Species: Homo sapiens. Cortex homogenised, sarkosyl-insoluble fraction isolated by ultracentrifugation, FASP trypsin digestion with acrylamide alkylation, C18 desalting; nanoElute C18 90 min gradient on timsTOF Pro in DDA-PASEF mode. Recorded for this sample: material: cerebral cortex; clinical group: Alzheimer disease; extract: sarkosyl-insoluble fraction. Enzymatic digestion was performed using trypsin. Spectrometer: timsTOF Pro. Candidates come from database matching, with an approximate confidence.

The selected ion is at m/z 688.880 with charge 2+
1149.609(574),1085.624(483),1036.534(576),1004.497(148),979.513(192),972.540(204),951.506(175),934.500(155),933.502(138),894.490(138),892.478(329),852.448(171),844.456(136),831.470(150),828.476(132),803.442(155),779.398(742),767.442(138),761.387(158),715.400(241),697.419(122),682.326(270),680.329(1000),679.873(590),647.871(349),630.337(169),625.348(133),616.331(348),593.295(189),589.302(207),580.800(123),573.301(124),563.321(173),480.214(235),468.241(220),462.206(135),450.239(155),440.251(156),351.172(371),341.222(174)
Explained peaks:
- 341.222: b_3+
- 351.172: y_3+
- 462.206: y_4-H2O+
- 468.241: b_5-NH3+
- 480.214: y_4+
- 593.295: y_5+
- 616.331: y_12-NH3++
- 679.873: prec-H2O++
- 680.329: y_6+
- 697.419: b_7+
- 715.400: y_7-CH4SO+
- 761.387: y_7-H2O+
- 767.442: b_8-NH3+
- 779.398: y_7+
- 892.478: y_8+
- 972.540: y_10-CH4SO+
- 979.513: y_9+
- 1036.534: y_10+
- 1085.624: y_11-CH4SO+
- 1149.609: y_11+
Candidates:
1) QVLGSLVSLEM[Oxidation]GK: firm, 99%
Modified residues: oxidation on M11; Calculated monoisotopic mass: 1375.7381 Da; Share of listed intensity explained: 68%; Bond coverage: 9 of 12; From protein: Alpha-aminoadipic semialdehyde dehydrogenase (ALDH7A1, P49419); Protein's organism: Homo sapiens; Precursor neutral mass: 1375.745 Da; Termini: one end was not made by the enzyme; Residues the ladder does not order: Q1-V2, M11-K13